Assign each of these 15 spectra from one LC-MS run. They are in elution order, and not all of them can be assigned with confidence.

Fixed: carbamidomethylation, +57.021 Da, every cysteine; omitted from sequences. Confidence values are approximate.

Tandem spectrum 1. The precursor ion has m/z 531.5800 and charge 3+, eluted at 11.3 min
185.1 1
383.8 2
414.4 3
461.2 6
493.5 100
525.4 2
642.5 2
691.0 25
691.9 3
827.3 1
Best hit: DPPASRAAPEEHCR (tentative, 60%)
Ion assignments: 827.3 = y6; 414.4 = y6^2; 691.0 = y12^2; 461.2 = y12^3; 493.5 = y13^3; 185.1 = a2

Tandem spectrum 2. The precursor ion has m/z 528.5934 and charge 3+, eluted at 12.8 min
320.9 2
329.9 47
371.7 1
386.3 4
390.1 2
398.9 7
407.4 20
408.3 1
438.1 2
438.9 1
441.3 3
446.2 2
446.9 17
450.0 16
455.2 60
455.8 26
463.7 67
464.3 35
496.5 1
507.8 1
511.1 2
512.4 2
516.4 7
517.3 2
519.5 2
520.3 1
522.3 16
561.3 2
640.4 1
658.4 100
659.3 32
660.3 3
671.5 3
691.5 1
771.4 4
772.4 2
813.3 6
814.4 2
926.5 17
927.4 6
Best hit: NQDRNNALPSNNAR (good, 90%)
Calculated monoisotopic mass: 1582.7560 Da
Ion assignments: 561.3 = y5; 658.4 = y6; 329.9 = y6^2; 771.4 = y7; 386.3 = y7^2; 671.5 = y12^2; 813.3 = b7; 407.4 = b7^2; 926.5 = b8; 463.7 = b8^2; 659.3 = y6 M+1; 772.4 = y7 M+1; 814.4 = b7 M+1; 927.4 = b8 M+1

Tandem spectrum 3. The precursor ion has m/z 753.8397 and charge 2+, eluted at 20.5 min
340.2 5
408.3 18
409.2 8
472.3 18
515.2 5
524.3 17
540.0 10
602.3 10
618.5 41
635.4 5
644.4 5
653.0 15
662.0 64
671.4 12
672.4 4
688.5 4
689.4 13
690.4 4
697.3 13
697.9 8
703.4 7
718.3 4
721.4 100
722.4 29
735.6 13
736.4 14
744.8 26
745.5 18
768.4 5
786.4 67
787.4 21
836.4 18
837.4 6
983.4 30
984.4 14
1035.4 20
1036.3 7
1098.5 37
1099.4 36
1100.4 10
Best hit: IASHDFDPTDSSSK (firm, 99%)
Calculated monoisotopic mass: 1505.6634 Da
Ion assignments: 408.3 = y4; 721.4 = y7; 836.4 = y8; 983.4 = y9; 1098.5 = y10; 618.5 = y11^2; 662.0 = y12^2; 697.3 = y13^2; 409.2 = b4; 524.3 = b5; 671.4 = b6; 786.4 = b7; 703.4 = y7-H2O; 653.0 = y12-H2O^2; 688.5 = y13-H2O^2; 768.4 = b7-H2O; 744.8 = p-H2O^2; 672.4 = b6 M+1; 722.4 = y7 M+1; 787.4 = b7 M+1; 837.4 = y8 M+1

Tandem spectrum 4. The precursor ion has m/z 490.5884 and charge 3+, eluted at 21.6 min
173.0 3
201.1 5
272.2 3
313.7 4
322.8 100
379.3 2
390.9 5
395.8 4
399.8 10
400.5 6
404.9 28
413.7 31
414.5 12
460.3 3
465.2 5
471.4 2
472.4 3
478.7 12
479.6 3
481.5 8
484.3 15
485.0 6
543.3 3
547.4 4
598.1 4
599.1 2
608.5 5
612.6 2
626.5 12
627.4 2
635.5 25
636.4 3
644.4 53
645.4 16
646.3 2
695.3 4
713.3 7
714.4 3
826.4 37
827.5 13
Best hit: AEEKAPSLPSSPEK (firm, 99%)
Calculated monoisotopic mass: 1468.7409 Da
Ion assignments: 460.3 = y4; 547.4 = y5; 644.4 = y6; 322.8 = y6^2; 379.3 = y7^2; 471.4 = y9^2; 635.5 = y12^2; 201.1 = b2; 713.3 = b7; 826.4 = b8; 413.7 = b8^2; 695.3 = b7-H2O; 404.9 = b8-H2O^2; 173.0 = a2; 626.5 = b6 or y12-H2O^2; 645.4 = y6 M+1; 714.4 = b7 M+1; 827.5 = b8 M+1

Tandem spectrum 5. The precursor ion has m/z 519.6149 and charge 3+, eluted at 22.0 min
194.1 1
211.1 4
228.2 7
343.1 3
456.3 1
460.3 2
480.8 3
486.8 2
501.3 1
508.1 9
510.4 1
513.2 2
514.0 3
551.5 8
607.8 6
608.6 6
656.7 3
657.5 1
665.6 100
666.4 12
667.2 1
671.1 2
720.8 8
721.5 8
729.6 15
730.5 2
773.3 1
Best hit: VQDLSLKANQPTDK (firm, 99%)
Calculated monoisotopic mass: 1555.8206 Da
Ion assignments: 460.3 = y4; 508.1 = y9^2; 551.5 = y10^2; 607.8 = y11^2; 665.6 = y12^2; 729.6 = y13^2; 486.8 = y13^3; 228.2 = b2; 343.1 = b3; 456.3 = b4; 211.1 = b2-NH3; 720.8 = y13-NH3^2 or y13-H2O^2

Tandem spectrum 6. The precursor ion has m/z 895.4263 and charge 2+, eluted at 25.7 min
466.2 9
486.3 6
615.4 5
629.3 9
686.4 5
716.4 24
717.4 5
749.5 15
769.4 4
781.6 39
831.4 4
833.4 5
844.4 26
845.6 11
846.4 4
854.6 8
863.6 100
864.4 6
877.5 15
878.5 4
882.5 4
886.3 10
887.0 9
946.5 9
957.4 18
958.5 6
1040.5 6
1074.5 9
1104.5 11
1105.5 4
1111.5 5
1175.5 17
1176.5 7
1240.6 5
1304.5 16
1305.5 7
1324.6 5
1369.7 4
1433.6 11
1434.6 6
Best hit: VEKEEAM[Oxidation]IQSYYQR (firm, 99%)
Calculated monoisotopic mass: 1788.8353 Da
Ion assignments: 466.2 = y3; 629.3 = y4; 716.4 = y5; 844.4 = y6; 957.4 = y7; 1104.5 = y8; 1175.5 = y9; 1304.5 = y10; 1433.6 = y11; 781.6 = y12^2; 486.3 = b4; 615.4 = b5; 686.4 = b6; 833.4 = b7; 946.5 = b8; 1074.5 = b9; 1324.6 = b11; 886.3 = p-H2O^2; 958.5 = y7 M+1; 1105.5 = y8 M+1; 1176.5 = y9 M+1; 1305.5 = y10 M+1; 1434.6 = y11 M+1

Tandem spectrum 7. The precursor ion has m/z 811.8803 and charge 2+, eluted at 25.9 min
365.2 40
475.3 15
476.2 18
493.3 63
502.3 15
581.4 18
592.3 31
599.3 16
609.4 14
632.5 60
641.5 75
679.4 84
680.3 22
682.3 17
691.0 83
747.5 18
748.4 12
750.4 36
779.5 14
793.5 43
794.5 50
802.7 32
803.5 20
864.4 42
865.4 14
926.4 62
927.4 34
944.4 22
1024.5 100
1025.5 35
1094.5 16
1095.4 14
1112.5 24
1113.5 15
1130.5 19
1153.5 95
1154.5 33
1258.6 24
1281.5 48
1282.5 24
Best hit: ELVQECNASVQSMK (firm, 99%)
Calculated monoisotopic mass: 1621.7440 Da
Ion assignments: 365.2 = y3; 493.3 = y4; 592.3 = y5; 679.4 = y6; 750.4 = y7; 864.4 = y8; 1024.5 = y9; 1153.5 = y10; 1281.5 = y11; 641.5 = y11^2; 691.0 = y12^2; 747.5 = y13^2; 599.3 = b5; 944.4 = b8; 1130.5 = b10; 1258.6 = b11; 475.3 = y4-H2O; 476.2 = y4-NH3; 581.4 = b5-H2O; 926.4 = b8-H2O; 1112.5 = b10-H2O; 802.7 = p-H2O^2; 680.3 = y6 M+1; 865.4 = y8 M+1; 927.4 = b8-H2O M+1; 1025.5 = y9 M+1; 1154.5 = y10 M+1; 1282.5 = y11 M+1

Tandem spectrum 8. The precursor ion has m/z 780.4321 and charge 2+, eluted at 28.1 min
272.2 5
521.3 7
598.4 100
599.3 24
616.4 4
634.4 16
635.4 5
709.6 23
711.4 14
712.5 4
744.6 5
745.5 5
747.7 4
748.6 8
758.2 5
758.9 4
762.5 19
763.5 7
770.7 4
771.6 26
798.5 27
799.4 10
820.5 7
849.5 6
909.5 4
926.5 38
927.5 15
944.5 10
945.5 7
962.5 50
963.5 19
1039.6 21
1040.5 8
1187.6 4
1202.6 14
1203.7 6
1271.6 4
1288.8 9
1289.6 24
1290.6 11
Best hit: AAKSYIQSLPQTPR (firm, 99%)
Calculated monoisotopic mass: 1558.8467 Da
Ion assignments: 272.2 = y2; 598.4 = y5; 711.4 = y6; 798.5 = y7; 926.5 = y8; 1039.6 = y9; 1202.6 = y10; 1289.6 = y11; 709.6 = y12^2; 521.3 = b5; 634.4 = b6; 762.5 = b7; 849.5 = b8; 962.5 = b9; 1187.6 = b11; 1288.8 = b12; 909.5 = y8-NH3; 616.4 = b6-H2O; 944.5 = b9-H2O; 771.6 = p-H2O^2; 599.3 = y5 M+1; 635.4 = b6 M+1; 712.5 = y6 M+1; 763.5 = b7 M+1; 799.4 = y7 M+1; 927.5 = y8 M+1; 963.5 = b9 M+1; 1040.5 = y9 M+1; 1203.7 = y10 M+1; 1290.6 = y11 M+1

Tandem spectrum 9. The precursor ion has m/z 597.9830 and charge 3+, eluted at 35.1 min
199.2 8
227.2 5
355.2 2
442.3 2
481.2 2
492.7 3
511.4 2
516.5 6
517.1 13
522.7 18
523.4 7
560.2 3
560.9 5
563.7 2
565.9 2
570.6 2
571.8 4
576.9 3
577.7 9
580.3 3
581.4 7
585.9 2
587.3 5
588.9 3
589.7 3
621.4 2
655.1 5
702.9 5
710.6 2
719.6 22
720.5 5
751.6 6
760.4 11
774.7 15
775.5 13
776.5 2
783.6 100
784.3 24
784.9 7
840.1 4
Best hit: LIQEM[Oxidation]TVTWEEKLR (good, 90%)
Calculated monoisotopic mass: 1790.9237 Da
Ion assignments: 481.2 = y7^2; 581.4 = y9^2; 655.1 = y10^2; 719.6 = y11^2; 783.6 = y12^2; 522.7 = y12^3; 840.1 = y13^2; 227.2 = b2; 355.2 = b3; 199.2 = a2; 774.7 = y12-H2O^2 or y12-NH3^2

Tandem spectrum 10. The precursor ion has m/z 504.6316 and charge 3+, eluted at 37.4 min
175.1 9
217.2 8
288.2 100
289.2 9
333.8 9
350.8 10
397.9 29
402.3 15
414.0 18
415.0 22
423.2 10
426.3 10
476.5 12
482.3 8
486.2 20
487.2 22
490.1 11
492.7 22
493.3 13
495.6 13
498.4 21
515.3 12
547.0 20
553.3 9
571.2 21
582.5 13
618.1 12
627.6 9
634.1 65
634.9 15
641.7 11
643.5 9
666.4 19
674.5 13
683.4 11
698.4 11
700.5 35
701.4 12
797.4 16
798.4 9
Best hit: EEIKALQGQLAALK (firm, 99%)
Calculated monoisotopic mass: 1510.8719 Da
Ion assignments: 402.3 = y4; 515.3 = y5; 643.5 = y6; 700.5 = y7; 350.8 = y7^2; 415.0 = y8^2; 627.6 = y12^2; 482.3 = b4-H2O; 553.3 = b5-H2O; 666.4 = b6-H2O; 397.9 = b7-H2O^2; 426.3 = b8-H2O^2; 547.0 = b10-H2O^2; 582.5 = b11-H2O^2; 674.5 = b13-H2O^2; 571.2 = b5 or y11^2; 701.4 = y7 M+1

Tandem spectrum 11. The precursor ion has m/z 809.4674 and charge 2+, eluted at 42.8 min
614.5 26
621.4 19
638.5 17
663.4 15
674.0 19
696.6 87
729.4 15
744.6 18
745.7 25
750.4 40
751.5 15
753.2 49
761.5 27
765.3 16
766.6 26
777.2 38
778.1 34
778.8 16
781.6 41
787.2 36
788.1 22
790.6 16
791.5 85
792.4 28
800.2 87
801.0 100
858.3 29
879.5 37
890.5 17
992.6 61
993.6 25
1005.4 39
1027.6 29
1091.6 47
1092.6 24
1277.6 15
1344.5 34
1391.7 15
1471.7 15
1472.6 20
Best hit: ILNGEVLESFQKLK (firm, 99%)
Calculated monoisotopic mass: 1616.9138 Da
Ion assignments: 663.4 = y5; 750.4 = y6; 879.5 = y7; 992.6 = y8; 1091.6 = y9; 1277.6 = y11; 1391.7 = y12; 696.6 = y12^2; 753.2 = y13^2; 1471.7 = b13; 800.2 = p-H2O^2; 751.5 = y6 M+1; 993.6 = y8 M+1; 1092.6 = y9 M+1

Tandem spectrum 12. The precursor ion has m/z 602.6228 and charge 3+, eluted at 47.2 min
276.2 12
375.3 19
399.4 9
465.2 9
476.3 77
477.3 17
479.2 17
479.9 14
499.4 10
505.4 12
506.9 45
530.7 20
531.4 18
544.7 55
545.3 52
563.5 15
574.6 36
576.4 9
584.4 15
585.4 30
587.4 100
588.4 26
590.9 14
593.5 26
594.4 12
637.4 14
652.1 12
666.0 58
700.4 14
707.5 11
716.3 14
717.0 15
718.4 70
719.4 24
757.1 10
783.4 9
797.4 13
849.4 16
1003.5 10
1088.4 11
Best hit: YGRFLCCMLETVTR (firm, 99%)
Calculated monoisotopic mass: 1804.8423 Da
Ion assignments: 276.2 = y2; 375.3 = y3; 476.3 = y4; 718.4 = y6; 849.4 = y7; 505.4 = y8^2; 585.4 = y9^2; 637.4 = b5; 797.4 = b6; 399.4 = b6^2; 479.2 = b7^2; 1088.4 = b8; 544.7 = b8^2; 666.0 = b10^2; 716.3 = b11^2; 700.4 = y6-H2O; 576.4 = y9-H2O^2; 707.5 = b11-H2O^2; 477.3 = y4 M+1; 719.4 = y6 M+1

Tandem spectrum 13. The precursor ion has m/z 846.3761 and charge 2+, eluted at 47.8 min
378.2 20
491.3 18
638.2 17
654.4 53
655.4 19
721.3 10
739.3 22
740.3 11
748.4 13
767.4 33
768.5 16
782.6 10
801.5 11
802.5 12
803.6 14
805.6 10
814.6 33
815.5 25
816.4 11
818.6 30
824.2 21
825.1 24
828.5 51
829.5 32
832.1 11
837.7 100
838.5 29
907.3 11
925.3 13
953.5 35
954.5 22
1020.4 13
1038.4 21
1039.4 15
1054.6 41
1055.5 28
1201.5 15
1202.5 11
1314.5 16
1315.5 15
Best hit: DEDDYTWLYIGSSK (good, 90%)
Calculated monoisotopic mass: 1690.7362 Da
Ion assignments: 378.2 = y4; 491.3 = y5; 654.4 = y6; 767.4 = y7; 953.5 = y8; 1054.6 = y9; 638.2 = b5; 739.3 = b6; 925.3 = b7; 1038.4 = b8; 1201.5 = b9; 1314.5 = b10; 721.3 = b6-H2O; 907.3 = b7-H2O; 1020.4 = b8-H2O; 837.7 = p-H2O^2; 655.4 = y6 M+1; 740.3 = b6 M+1; 768.5 = y7 M+1; 954.5 = y8 M+1; 1039.4 = b8 M+1; 1055.5 = y9 M+1; 1202.5 = b9 M+1; 1315.5 = b10 M+1

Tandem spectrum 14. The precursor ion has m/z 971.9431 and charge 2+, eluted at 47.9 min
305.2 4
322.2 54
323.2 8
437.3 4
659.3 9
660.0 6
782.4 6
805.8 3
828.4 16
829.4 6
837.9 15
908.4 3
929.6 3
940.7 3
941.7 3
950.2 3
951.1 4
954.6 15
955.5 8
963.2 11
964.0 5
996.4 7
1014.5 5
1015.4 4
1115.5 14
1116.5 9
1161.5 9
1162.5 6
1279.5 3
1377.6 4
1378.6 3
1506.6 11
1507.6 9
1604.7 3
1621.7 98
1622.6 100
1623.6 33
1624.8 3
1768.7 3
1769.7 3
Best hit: WFYERFGEYVEDFR (firm, 99%)
Calculated monoisotopic mass: 1941.8686 Da
Ion assignments: 322.2 = y2; 437.3 = y3; 828.4 = y6; 1014.5 = y8; 1161.5 = y9; 659.3 = y10^2; 782.4 = b5; 929.6 = b6; 1115.5 = b8; 1377.6 = b10; 1506.6 = b11; 1621.7 = b12; 1768.7 = b13; 305.2 = y2-NH3; 996.4 = y8-H2O; 1604.7 = b12-NH3; 963.2 = p-H2O^2; 829.4 = y6 M+1; 1015.4 = y8 M+1; 1116.5 = b8 M+1; 1162.5 = y9 M+1; 1378.6 = b10 M+1; 1507.6 = b11 M+1; 1622.6 = b12 M+1; 1769.7 = b13 M+1

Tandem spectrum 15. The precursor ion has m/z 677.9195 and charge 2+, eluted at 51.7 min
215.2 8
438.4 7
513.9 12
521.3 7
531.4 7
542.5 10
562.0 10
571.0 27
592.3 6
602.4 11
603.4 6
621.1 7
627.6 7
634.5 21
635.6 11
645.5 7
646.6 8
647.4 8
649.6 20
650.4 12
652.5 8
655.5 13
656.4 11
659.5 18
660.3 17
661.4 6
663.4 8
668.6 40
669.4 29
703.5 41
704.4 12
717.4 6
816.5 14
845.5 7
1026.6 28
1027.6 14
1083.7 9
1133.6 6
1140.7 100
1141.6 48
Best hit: TIGGPLLTATLLGK (firm, 99%)
Calculated monoisotopic mass: 1353.8232 Da
Ion assignments: 531.4 = y5; 602.4 = y6; 703.5 = y7; 816.5 = y8; 1026.6 = y10; 513.9 = y10^2; 1083.7 = y11; 542.5 = y11^2; 1140.7 = y12; 571.0 = y12^2; 627.6 = y13^2; 215.2 = b2; 652.5 = b7; 562.0 = y12-H2O^2; 521.3 = b6-H2O; 634.5 = b7-H2O; 1133.6 = b12-H2O; 668.6 = p-H2O^2; 635.6 = b7-H2O M+1; 704.4 = y7 M+1; 1027.6 = y10 M+1; 1141.6 = y12 M+1

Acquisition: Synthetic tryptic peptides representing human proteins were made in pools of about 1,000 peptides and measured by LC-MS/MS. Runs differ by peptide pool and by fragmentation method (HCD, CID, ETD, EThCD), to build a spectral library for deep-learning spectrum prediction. Sample conditions: run type: standard; material: synthetic tryptic peptide pool. Recorded with CID fragmentation (instrument: Orbitrap Fusion ETD). Expect fragment mass errors of up to 0.5 m/z. Source: synthetic peptides.